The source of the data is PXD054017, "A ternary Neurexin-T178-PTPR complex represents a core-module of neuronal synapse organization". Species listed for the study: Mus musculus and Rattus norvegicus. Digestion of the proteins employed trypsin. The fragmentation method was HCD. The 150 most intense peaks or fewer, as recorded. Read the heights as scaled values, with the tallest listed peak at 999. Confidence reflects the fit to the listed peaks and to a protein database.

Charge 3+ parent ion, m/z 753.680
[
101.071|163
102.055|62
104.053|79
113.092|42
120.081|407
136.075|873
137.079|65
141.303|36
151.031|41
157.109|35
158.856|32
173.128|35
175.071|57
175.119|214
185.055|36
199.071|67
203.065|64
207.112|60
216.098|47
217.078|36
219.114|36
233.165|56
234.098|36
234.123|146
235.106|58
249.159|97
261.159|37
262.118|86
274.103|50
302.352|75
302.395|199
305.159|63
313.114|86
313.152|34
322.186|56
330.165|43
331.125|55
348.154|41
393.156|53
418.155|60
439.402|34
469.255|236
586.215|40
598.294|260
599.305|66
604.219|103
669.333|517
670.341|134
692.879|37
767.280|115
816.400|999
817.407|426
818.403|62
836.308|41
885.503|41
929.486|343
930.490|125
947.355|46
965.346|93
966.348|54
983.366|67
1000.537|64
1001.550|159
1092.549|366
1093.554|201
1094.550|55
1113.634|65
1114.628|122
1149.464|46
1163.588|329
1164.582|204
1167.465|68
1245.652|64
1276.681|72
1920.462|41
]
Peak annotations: 175.119 y1, 322.186 y2, 469.255 y3, 598.294 y4, 669.333 y5, 816.400 y6, 929.486 y7, 1092.549 y8, 1163.588 y9, 1276.681 y10, 203.065 b2, 331.125 b3, 418.155 b4, 604.219 b6, 767.280 b7, 983.366 b9, 1167.465 b11, 157.109 y1-H2O, 305.159 y2-NH3, 185.055 b2-H2O, 313.114 b3-H2O, 586.215 b6-H2O, 836.308 b8-H2O, 965.346 b9-H2O, 1149.464 b11-H2O, 175.071 a2, 199.071 int SE-H2O, 207.112 int AY-CO, 216.098 int SQ, 217.078 int SE, 219.114 int FA, 233.165 int LF-CO, 235.106 int AY, 261.159 int LF, 274.103 int SDA, 330.165 int SEI, 348.154 int FAE, 101.071 Imm-Q, 102.055 Imm-E, 120.081 Imm-F, 136.075 Imm-Y, 137.079 Imm-Y iso1, 599.305 y4 iso1, 670.341 y5 iso1, 817.407 y6 iso1, 818.403 y6 iso2, 930.490 y7 iso1, 966.348 b9-H2O iso1, 1093.554 y8 iso1, 1094.550 y8 iso2, 1164.582 y9 iso1
Potential peptides:
- DSQSDAYSEIAYLFAEFFR - 99%
Mods: none
Molecular formula: C104H143N23O34
Theoretical neutral mass: 2258.0168 Da
Matched intensity: 82%
Bond coverage: 15 of 18
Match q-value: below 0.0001
Observed mass: 2258.018 Da
Stretches of unproven order: D1-S2, D5-A6, S8-E9
Probably co-isolated: NFMLDANGELLIR (2+, m/z 753.39): 262.118 b2, 393.156 b3, 885.503 y8, 1000.537 y9, 1113.634 y10